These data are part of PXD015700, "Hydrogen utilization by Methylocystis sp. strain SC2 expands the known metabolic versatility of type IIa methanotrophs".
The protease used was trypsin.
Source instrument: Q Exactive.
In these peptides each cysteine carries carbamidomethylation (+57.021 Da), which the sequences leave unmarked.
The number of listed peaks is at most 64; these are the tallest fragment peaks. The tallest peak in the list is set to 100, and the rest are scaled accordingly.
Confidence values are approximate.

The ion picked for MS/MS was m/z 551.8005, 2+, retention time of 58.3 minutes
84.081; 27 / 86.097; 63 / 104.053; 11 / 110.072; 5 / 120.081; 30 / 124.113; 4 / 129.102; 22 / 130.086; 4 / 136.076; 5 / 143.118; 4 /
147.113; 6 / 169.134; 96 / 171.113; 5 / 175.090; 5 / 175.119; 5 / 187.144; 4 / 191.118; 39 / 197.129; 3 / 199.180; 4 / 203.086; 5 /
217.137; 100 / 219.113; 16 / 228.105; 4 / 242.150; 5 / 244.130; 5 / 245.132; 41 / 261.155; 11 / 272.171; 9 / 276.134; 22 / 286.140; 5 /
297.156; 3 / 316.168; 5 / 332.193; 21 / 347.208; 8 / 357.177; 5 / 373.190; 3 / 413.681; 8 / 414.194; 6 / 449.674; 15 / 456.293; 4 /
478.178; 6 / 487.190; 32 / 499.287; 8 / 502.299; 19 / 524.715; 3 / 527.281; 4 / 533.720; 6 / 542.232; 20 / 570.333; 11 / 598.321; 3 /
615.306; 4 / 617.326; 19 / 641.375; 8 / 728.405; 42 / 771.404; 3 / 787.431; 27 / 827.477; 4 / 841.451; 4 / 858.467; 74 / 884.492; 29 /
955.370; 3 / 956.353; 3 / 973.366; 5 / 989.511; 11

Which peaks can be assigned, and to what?
147.113 = y1, 261.155 = y2, 332.193 = y3, 502.299 = y5, 617.326 = y6, 787.431 = y8, 858.467 = y9, 989.511 = y10, 245.132 = b2, 316.168 = b3, 373.190 = b4, 771.404 = b8, 129.102 = y1-H2O, 130.086 = y1-NH3, 244.130 = y2-NH3, 217.137 = a2, 143.118 = int GL-CO, 171.113 = int GL, 175.090 = int MA-CO, 203.086 = int MA, 242.150 = int AGL, 286.140 = int GLD, 357.177 = int AGLD, 84.081 = imm. K-NH3, 86.097 = imm. L/I, 104.053 = imm. M

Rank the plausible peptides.
1. LMAGLDGIANK - 0.99

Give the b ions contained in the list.
b2, b3, b4 and b8.

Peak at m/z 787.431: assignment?
m/z: 787.431 | Ion: y8 | Description: the last 8 residues (GLDGIANK), charge 1+

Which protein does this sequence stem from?
Glutamine synthetase (glnA, A0A3G8M7X7, Methylocystis rosea), residues 376 to 386.

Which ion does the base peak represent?
m/z 217.137 represents a2, namely the first 2 residues (LM), charge 1+, minus CO.